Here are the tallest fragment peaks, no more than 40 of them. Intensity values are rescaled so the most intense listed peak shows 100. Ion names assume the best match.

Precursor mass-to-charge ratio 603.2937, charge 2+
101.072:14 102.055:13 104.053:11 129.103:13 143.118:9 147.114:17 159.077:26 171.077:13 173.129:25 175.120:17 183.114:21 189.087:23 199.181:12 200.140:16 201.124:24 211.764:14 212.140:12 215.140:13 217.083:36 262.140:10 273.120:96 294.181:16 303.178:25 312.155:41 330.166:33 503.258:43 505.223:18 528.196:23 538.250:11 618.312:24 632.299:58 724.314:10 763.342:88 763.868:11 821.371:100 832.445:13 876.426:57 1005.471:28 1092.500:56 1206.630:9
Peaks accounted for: y1 +R (175.120), y2 +Q (303.178), y4 +AE (503.258), y5 +E (632.299), y6 +M (763.342), y7 +L (876.426), y8 +Q(deam) (1005.471), y9 +S (1092.500), b2 +IS (201.124), b3 +Q(deam) (330.166), b2-H2O (183.114), b3-H2O (312.155), a2 (173.129), int(SQ(deam)-CO) (189.087), int(SQ(deam)) (217.083), immonium Q (101.072), immonium E (102.055), immonium M (104.053)
Call: ISQ(deam)LMEAEQR
Confidence: 0.99
Lower-ranked matches: none
Mods: deamidation on Q3
Molecular formula: C49H84N14O19S
Monoisotopic mass: 1204.5758 Da
Precursor error: -2.4 ppm
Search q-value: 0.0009
Organism: Bacillus subtilis
Precursor neutral mass: 1204.573 Da
Order taken from the database: A7-E8

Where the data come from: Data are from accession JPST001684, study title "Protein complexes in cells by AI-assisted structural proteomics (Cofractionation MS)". Organism(s): Bacillus subtilis subsp. subtilis str. 168. Recorded for this sample: strain: 168. Proteolysis was carried out with trypsin. The instrument used was Q Exactive.